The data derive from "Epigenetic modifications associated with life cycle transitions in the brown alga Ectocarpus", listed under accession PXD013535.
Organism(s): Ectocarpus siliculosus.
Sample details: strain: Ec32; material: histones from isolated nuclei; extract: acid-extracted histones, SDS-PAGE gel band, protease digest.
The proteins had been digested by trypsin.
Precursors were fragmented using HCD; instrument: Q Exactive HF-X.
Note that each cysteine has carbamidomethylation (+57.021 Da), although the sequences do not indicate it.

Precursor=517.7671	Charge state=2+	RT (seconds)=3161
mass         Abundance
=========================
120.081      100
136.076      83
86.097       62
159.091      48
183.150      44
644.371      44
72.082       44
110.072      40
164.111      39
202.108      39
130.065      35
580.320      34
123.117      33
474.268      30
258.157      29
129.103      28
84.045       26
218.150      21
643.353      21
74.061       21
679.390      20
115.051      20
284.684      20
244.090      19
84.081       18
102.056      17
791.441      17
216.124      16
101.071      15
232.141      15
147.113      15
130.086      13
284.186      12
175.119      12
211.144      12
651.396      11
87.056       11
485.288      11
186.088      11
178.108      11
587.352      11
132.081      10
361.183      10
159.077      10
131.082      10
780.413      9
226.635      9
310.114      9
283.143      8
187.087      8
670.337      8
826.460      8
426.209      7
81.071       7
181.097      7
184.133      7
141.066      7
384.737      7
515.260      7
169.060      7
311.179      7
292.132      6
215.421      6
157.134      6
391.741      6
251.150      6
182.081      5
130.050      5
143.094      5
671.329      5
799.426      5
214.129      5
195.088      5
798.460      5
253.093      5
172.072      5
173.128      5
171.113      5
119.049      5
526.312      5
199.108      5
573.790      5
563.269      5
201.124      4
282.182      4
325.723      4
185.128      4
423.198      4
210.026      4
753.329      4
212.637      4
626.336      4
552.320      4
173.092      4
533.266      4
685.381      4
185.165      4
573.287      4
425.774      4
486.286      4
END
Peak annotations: 84.045 immonium E-H2O | 86.097 immonium L/I | 87.056 a(2)+ | 102.056 immonium E | 115.051 b(2)+ | 120.081 immonium F | 175.119 y(1)+ | 214.129 y(2)-H2O+ | 232.141 y(2)+ | 244.090 b(3)+ | 361.183 y(3)+ | 474.268 y(4)+ | 587.352 y(5)+ | 644.371 y(6)+ | 791.441 y(7)+
Best hit: GGEFGIIEGR
Conf.: 99%
Modifications: none
Chemical formula: C45H71N13O15
Calculated mass: 1033.5193 Da
Mass error: +0.4 ppm
From protein: Uncharacterized protein (Esi_0211_0025, D7FR78)
Location: 95-104
Observed mass: 1033.520 Da